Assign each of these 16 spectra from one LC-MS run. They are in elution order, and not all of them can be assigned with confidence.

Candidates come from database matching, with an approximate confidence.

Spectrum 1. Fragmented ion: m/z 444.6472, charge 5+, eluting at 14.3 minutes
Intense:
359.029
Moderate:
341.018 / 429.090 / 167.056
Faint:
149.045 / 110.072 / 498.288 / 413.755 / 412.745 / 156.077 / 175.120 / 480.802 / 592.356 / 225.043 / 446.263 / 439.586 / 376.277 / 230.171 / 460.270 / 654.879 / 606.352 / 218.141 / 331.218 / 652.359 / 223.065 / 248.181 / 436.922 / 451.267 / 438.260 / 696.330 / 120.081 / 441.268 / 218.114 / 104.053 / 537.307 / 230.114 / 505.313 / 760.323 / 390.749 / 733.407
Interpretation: [TMT6plex]-PGGGPGMGAPGGHPK[TMT6plex]PPHR
P(correct): 0.90
Error: +2.2 ppm; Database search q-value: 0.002; Taxon: Rattus norvegicus; Measured neutral mass: 2218.200 Da
Fragment matches:
104.053	Imm-M
110.072	Imm-H
175.120	y1
230.171	intact tag
436.922	y10 3+
441.268	b3
480.802	y6 2+
498.288	b4
606.352	y9 2+
652.359	b6
654.879	y10 2+

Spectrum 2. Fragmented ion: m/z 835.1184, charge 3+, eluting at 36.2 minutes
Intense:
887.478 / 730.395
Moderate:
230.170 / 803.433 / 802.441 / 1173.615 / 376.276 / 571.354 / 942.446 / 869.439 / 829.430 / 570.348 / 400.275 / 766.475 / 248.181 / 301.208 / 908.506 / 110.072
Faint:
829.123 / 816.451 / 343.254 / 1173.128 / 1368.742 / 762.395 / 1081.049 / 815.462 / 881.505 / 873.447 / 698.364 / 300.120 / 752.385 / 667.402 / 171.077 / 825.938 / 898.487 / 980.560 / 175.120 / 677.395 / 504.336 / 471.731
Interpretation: no reliable match
Measured neutral mass: 2502.333 Da

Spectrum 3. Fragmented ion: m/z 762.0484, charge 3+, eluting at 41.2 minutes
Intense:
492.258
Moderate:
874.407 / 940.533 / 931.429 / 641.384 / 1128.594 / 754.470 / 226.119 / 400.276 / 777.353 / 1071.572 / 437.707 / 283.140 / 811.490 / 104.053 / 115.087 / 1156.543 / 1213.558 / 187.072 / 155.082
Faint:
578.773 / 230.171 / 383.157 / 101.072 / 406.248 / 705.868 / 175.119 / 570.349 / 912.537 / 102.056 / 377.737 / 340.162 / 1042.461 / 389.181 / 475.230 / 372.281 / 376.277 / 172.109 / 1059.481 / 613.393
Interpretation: [TMT6plex]-GLP[Oxidation]GALGEMGPQGPP[Oxidation]GDP[Oxidation]GFR
P(correct): 0.75
Measured neutral mass: 2283.123 Da
Fragment matches:
101.072	Imm-Q
102.056	Imm-E
104.053	Imm-M
155.082	internal-GP
175.119	y1
187.072	internal-GE
226.119	internal-PQ
230.171	intact tag
283.140	internal-GPQ
340.162	internal-GPQG
372.281	a2
383.157	internal-PP[Oxidation]GD
389.181	y7 2+
400.276	b2
437.707	y8 2+
475.230	y4-NH3
492.258	y4
570.349	b4
578.773	y11 2+
641.384	b5
754.470	b6
777.353	y7
811.490	b7
874.407	y8
912.537	a8
931.429	y9
940.533	b8
1042.461	y10-NH3
1059.481	y10
1071.572	b9
1128.594	b10
1156.543	y11
1213.558	y12

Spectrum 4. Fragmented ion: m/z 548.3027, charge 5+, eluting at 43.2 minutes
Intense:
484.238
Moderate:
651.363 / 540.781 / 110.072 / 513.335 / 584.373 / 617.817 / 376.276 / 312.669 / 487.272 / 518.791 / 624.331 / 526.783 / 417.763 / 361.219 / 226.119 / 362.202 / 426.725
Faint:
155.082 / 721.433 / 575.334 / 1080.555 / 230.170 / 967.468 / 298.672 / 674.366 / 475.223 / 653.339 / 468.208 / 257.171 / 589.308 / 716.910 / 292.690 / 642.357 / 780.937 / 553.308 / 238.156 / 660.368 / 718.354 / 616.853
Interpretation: [TMT6plex]-AADHVEDLPGALST[Dehydrated]LSDLHAHK[TMT6plex]
P(correct): 0.75
Runners-up: [TMT6plex]-AADHVEDLPGALS[Dehydrated]TLSDLHAHK[TMT6plex] (confidence 0.15)
Positional isomers that this scan does not fully resolve.
Measured neutral mass: 2736.477 Da
Fragment matches (top candidate):
110.072	Imm-H
155.082	internal-PG
226.119	internal-PGA
230.170	intact tag
257.171	y2 2+
292.690	y3 2+
312.669	b4 2+
361.219	y4 2+
362.202	b5 2+
376.276	y1
417.763	y5 2+
426.725	b6 2+
484.238	b7 2+
487.272	b3
513.335	y2
518.791	y7 2+
540.781	b8 2+
553.308	y14 3+
575.334	y8 2+
584.373	y3
589.308	b9 2+
616.853	y9 2+
617.817	b10 2+
624.331	b4
651.363	y10-H2O 2+
653.339	b11 2+
660.368	y10 2+
716.910	y11 2+
721.433	y4
780.937	y13 2+
967.468	b7
1080.555	b8

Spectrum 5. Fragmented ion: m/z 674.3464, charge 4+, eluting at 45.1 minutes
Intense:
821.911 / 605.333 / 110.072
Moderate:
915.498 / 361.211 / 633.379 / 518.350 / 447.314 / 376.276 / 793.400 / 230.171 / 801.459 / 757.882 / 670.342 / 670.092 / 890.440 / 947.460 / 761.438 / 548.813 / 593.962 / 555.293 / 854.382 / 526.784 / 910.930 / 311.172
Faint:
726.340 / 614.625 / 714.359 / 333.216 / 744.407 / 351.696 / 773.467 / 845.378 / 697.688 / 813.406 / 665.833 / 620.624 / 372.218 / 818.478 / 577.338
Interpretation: [TMT6plex]-MPFPVNHGASSEDSLLQDAAK[TMT6plex] and a sodium ion in place of a proton (+21.982 Da), position not fixed by the fragments
P(correct): 0.90
Taxon: Rattus norvegicus; Measured neutral mass: 2693.356 Da
Fragment matches:
110.072	Imm-H
230.171	intact tag
311.172	internal-PVN
333.216	a1
361.211	b1
372.218	y5-H2O 2+
376.276	y1
447.314	y2
518.350	y3
526.784	b7 2+
555.293	b8 2+
577.338	a3
593.962	y15 3+
605.333	b3
633.379	y4
670.092	precursor-NH3 4+
670.342	precursor-NH3 4+ M+1
714.359	y11 2+
744.407	y5-NH3
757.882	y12 2+
761.438	y5
793.400	y13 2+
801.459	b5
821.911	y14 2+
845.378	b14-H2O 2+
854.382	b14 2+
890.440	y15 2+
910.930	b15 2+
915.498	b6
947.460	y16 2+

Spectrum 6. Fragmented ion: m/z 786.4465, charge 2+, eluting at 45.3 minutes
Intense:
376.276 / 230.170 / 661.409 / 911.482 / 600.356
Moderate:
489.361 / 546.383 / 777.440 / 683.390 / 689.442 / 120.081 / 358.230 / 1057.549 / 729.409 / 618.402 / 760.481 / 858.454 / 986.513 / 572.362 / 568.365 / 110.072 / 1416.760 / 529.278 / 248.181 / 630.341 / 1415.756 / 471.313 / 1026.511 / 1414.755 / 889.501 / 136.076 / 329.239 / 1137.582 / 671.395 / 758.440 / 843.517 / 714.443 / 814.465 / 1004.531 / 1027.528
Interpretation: [TMT6plex]-VINAFDDGLK[TMT6plex], carrying a sodium ion in place of a proton (+21.982 Da) at an undetermined site
P(correct): 0.90
Measured neutral mass: 1570.878 Da
Fragment matches:
120.081	Imm-F
230.170	intact tag
329.239	b1
376.276	y1
489.361	y2
546.383	y3
661.409	y4
777.440	precursor-H2O 2+
911.482	b6
1026.511	b7

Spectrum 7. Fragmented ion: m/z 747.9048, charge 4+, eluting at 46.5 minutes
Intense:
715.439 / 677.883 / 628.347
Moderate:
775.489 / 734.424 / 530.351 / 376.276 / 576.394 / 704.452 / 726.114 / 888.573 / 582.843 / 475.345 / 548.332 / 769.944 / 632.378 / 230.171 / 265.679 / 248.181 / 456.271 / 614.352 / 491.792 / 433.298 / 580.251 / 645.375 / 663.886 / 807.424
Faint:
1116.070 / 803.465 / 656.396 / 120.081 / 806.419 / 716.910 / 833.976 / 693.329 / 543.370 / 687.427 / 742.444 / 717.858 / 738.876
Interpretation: [TMT6plex]-VLTPTQVMNRPSSISW[Dioxidation]DGLDPGK[TMT6plex]
P(correct): 0.25
Runners-up: [TMT6plex]-VLTPTQVM[Dioxidation]NRPSSISWDGLDPGK[TMT6plex] (confidence 0.10)
Positional isomers that this scan does not fully resolve.
Measured neutral mass: 2987.590 Da
Fragment matches (top candidate):
230.171	intact tag
265.679	y3 2+
376.276	y1
433.298	y2
530.351	y3
543.370	b3
628.347	y4-NH3
645.375	y4
1116.070	b18 2+

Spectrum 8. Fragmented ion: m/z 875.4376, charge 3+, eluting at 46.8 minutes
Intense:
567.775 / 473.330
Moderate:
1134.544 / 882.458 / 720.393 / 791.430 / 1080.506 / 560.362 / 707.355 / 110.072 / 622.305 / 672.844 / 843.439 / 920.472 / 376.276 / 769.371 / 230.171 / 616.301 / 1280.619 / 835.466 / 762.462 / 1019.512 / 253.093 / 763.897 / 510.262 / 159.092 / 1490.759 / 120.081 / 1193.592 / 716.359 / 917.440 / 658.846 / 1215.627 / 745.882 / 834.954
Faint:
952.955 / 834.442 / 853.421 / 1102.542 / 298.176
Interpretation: [TMT6plex]-YNDFLHDPLSLC[Carbamidomethyl]EAC[Carbamidomethyl]SPK[TMT6plex]
P(correct): 0.99
Error: +3.6 ppm; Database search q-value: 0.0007; Measured neutral mass: 2623.291 Da
Fragment matches:
110.072	Imm-H
120.081	Imm-F
230.171	intact tag
253.093	internal-HD
298.176	internal-PLS
376.276	y1
473.330	y2
510.262	b6 2+
560.362	y3
567.775	b7 2+
616.301	b8 2+
622.305	b3
672.844	b9 2+
707.355	b10-H2O 2+
716.359	b10 2+
720.393	y4
745.882	y11 2+
763.897	b11-H2O 2+
769.371	b4
791.430	y5
882.458	b5
917.440	b13 2+
920.472	y6
952.955	b14 2+
1019.512	b6
1080.506	y7
1134.544	b7
1193.592	y8
1280.619	y9
1490.759	y11

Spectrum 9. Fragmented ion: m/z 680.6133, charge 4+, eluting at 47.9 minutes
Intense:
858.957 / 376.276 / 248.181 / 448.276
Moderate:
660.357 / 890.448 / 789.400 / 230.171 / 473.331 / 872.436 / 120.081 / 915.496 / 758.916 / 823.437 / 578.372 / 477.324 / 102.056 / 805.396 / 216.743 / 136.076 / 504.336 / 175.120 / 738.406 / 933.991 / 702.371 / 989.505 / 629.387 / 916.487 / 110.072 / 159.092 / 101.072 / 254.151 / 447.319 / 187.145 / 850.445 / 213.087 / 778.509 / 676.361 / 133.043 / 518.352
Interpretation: [TMT6plex]-NFGQELAQVQ[Deamidated]HSIGQLC[Carbamidomethyl]TTK[TMT6plex] picked at isotope +1
P(correct): 0.20
Runners-up: [TMT6plex]-NFGQELAQVQHSIGQLC[Carbamidomethyl]TTK[TMT6plex] picked at isotope +2 (confidence 0.20); [TMT6plex]-NFGQELAQ[Deamidated]VQHSIGQLC[Carbamidomethyl]TTK[TMT6plex] picked at isotope +1 (confidence 0.20); [TMT6plex]-NFGQELAQVQHSIGQ[Deamidated]LC[Carbamidomethyl]TTK[TMT6plex] picked at isotope +1 (confidence 0.20)
The 1 Da shift has two readings: isotope or deamidation.
Measured neutral mass: 2718.424 Da (M+1 peak)
Fragment matches (top candidate):
101.072	Imm-Q
102.056	Imm-E
110.072	Imm-H
120.081	Imm-F
133.043	Imm-C(cam)
230.171	intact tag
376.276	y1
477.324	y2
578.372	y3
676.361	b4
738.406	y4
805.396	b5

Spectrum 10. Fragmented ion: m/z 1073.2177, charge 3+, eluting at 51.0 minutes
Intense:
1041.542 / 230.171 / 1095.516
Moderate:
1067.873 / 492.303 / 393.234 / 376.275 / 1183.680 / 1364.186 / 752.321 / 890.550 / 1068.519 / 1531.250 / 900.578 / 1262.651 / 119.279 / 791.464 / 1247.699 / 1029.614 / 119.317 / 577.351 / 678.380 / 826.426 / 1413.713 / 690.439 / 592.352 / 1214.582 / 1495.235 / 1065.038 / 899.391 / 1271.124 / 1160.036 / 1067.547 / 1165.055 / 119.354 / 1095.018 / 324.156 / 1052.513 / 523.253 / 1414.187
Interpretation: [TMT6plex]-YVWLVYEQEQPLNC[Carbamidomethyl]DEPILSNK[TMT6plex] + a sodium ion in place of a proton (+21.982 Da) (site open)
P(correct): 0.40
Measured neutral mass: 3216.631 Da
Fragment matches:
230.171	intact tag
376.275	y1
393.234	b1
492.303	b2
577.351	y3
678.380	b3
690.439	y4
791.464	b4
900.578	y6
1029.614	y7
1067.547	precursor-NH3 3+
1067.873	precursor-NH3 3+ M+1

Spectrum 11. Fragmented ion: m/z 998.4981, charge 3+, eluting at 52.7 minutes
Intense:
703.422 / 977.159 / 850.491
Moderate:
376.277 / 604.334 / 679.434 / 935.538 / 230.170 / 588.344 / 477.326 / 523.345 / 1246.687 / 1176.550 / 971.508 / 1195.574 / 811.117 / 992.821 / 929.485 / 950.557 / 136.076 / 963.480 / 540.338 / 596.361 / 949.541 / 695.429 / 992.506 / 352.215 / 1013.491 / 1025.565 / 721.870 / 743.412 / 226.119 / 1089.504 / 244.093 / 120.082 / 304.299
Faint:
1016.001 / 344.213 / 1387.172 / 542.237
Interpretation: [TMT6plex]-NM[Oxidation]IPFDQMTIDDLNEVFPETK[TMT6plex] and a sodium ion in place of a proton (+21.982 Da), position not fixed by the fragments
P(correct): 0.40
Measured neutral mass: 2992.472 Da
Fragment matches:
120.082	Imm-F
230.170	intact tag
244.093	internal-DQ
344.213	b1
352.215	y4 2+
376.277	y1
477.326	y2
540.338	b3-CH4SO
604.334	b3
703.422	y4
721.870	y10 2+
850.491	y5
963.480	b6
977.159	precursor-CH4SO 3+
992.506	precursor-H2O 3+
992.821	precursor-NH3 3+
1016.001	y15 2+
1195.574	y18 2+

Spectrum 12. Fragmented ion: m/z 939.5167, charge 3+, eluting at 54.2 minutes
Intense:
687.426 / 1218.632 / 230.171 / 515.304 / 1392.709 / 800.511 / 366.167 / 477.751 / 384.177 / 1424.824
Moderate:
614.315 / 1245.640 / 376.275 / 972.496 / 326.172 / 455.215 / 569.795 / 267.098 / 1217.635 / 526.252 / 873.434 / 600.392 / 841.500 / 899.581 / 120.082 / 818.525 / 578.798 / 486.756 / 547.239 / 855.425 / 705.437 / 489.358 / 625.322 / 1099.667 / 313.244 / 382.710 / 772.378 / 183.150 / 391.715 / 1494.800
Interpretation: unassigned
Measured neutral mass: 2815.528 Da

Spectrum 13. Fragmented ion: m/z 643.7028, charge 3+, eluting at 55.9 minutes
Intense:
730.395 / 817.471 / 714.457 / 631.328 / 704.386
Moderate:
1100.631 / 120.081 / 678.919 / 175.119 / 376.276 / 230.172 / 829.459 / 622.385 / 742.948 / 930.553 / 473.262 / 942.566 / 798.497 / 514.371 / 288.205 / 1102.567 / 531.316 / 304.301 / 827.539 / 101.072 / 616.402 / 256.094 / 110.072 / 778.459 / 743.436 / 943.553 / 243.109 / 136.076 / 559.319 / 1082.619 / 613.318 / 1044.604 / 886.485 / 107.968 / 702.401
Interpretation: [TMT6plex]-QN[Deamidated]GTVVGTDIAELLLR
P(correct): 0.95
Error: +4.4 ppm; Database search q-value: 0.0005; Measured neutral mass: 1928.087 Da
Fragment matches:
101.072	Imm-Q
175.119	y1
230.172	intact tag
288.205	y2
473.262	b2
514.371	y4
613.318	b4-H2O
631.328	b4
702.401	a5
714.457	y6
730.395	b5
827.539	y7
829.459	b6
886.485	b7
942.566	y8
1082.619	y10-H2O
1100.631	y10
1102.567	b9

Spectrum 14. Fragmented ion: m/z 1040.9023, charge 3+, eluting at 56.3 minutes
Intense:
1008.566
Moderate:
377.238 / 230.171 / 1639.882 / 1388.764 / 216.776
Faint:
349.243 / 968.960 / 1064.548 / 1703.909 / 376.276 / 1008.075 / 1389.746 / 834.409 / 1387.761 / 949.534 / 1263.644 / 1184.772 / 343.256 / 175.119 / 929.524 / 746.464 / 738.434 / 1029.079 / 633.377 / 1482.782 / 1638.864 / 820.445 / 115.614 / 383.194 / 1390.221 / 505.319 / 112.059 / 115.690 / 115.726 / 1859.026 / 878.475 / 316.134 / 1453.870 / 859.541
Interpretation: [TMT6plex]-ITFTGEADQAPGVEPGDIVLLLQEK[TMT6plex], carrying a sodium ion in place of a proton (+21.982 Da) at an undetermined site
P(correct): 0.90
Taxon: Rattus norvegicus; Measured neutral mass: 3119.685 Da
Fragment matches:
230.171	intact tag
343.256	b1
376.276	y1
383.194	internal-PGDI
505.319	y2
633.377	y3
746.464	y4
859.541	y5
878.475	b6
929.524	y15 2+
949.534	b7
1029.079	y17 2+
1064.548	b8
1184.772	y8
1263.644	b10
1389.746	y24 2+
1453.870	y11

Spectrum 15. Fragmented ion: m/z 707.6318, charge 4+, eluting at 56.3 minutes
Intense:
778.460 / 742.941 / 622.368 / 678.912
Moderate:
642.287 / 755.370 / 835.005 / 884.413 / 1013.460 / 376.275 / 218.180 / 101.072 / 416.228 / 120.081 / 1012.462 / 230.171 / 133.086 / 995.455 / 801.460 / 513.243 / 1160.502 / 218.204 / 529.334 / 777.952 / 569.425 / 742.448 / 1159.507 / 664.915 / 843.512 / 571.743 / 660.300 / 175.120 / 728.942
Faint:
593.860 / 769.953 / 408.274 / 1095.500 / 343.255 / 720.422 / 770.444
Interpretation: [TMT6plex]-LK[TMT6plex]DLEEGIQALM[Oxidation]QELED[Dehydrated]GSPR
P(correct): 0.85
Error: +5.0 ppm; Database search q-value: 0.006; Taxon: Rattus norvegicus; Measured neutral mass: 2826.498 Da
Fragment matches:
101.072	Imm-Q
175.120	y1
230.171	intact tag
343.255	b1
408.274	b3 2+
416.228	y4
513.243	y5
529.334	b5 2+
571.743	y10-NH3 2+
593.860	b6 2+
622.368	b7 2+
642.287	y6
678.912	b8 2+
742.941	b9 2+
755.370	y7
769.953	b10-NH3 2+
778.460	b10 2+
835.005	b11 2+
884.413	y8
1012.462	y9
1159.507	y10
1160.502	y10 M+1

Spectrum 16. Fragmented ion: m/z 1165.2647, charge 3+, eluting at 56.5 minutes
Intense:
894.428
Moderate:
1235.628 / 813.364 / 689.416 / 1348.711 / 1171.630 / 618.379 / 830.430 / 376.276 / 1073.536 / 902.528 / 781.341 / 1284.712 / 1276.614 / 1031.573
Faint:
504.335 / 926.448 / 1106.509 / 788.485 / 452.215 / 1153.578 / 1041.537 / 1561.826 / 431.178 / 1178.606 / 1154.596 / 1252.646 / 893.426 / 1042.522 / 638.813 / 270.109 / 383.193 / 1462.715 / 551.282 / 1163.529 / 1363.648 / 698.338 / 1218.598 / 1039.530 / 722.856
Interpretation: [TMT6plex]-GMM[Dioxidation]EALPDGLSVEDILNVLGM[Oxidation]ENVANQK[TMT6plex]
P(correct): 0.50
Runners-up: [TMT6plex]-GM[Dioxidation]MEALPDGLSVEDILNVLGM[Oxidation]ENVANQK[TMT6plex] (confidence 0.40)
Positional isomers that this scan does not fully resolve.
Measured neutral mass: 3492.772 Da
Fragment matches (top candidate):
270.109	internal-PDG
376.276	y1
383.193	internal-LPDG
431.178	internal-SVED
504.335	y2
618.379	y3
689.416	y4
781.341	b5
788.485	y5
894.428	b6
902.528	y6
1031.573	y7
1106.509	b8
1163.529	b9
1171.630	y9-CH4SO
1178.606	y8
1218.598	y9-NH3
1235.628	y9
1276.614	b10
1284.712	y10-CH4SO
1348.711	y10
1363.648	b11
1462.715	b12
1561.826	y12

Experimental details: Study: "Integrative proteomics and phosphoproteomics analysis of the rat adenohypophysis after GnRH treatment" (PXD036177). Sample: Rattus norvegicus. Conditions of this sample: material: adenohypophysis; multiplexed conditions: negative control and GnRH (gonadorelin) treated. Digestion of the proteins employed trypsin. The measurements used Q Exactive HF as the mass spectrometer and HCD for fragmentation.